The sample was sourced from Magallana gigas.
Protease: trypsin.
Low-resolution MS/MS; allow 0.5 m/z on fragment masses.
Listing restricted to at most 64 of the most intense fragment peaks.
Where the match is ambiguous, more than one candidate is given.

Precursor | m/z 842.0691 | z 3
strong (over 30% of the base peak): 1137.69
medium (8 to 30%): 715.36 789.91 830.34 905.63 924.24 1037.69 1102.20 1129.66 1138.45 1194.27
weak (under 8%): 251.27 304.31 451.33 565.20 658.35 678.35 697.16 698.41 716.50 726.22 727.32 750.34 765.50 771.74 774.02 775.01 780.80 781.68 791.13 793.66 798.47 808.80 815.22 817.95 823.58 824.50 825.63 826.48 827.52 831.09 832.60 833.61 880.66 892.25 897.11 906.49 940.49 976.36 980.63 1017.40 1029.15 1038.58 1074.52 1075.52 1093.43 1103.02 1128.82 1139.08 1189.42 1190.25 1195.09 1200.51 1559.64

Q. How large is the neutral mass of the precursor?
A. (m/z − 1.00728) × 3 = 2523.185 Da.

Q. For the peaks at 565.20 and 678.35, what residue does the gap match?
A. A gap of 113.15 fits leucine or isoleucine (L/I), residue mass 113.08.

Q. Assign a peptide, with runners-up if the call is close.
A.
  HLAENLSNVNSRDETEPQNQTK	0.99

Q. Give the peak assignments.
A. 715.36 [y6], 774.02 [y13^2], 823.58 [y14^2], 880.66 [y15^2], 924.24 [y16^2], 980.63 [y17^2], 1037.69 [y18^2], 1102.20 [y19^2], 1137.69 [y20^2], 1194.27 [y21^2], 251.27 [b2], 565.20 [b5], 678.35 [b6], 905.63 [b16^2], 1139.08 [b20^2], 698.41 [y6-NH3], 304.31 [b3-H2O], 716.50 [y6 iso1]

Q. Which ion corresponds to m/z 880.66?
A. What appears at m/z 880.66 is y15^2, namely the last 15 residues (NVNSRDETEPQNQTK), charge 2+.

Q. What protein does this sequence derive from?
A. Uncharacterized protein (CGI_10008857, K1PWC8), residues 303 to 324.

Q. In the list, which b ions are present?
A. b2, b5, b6, b16 and b20.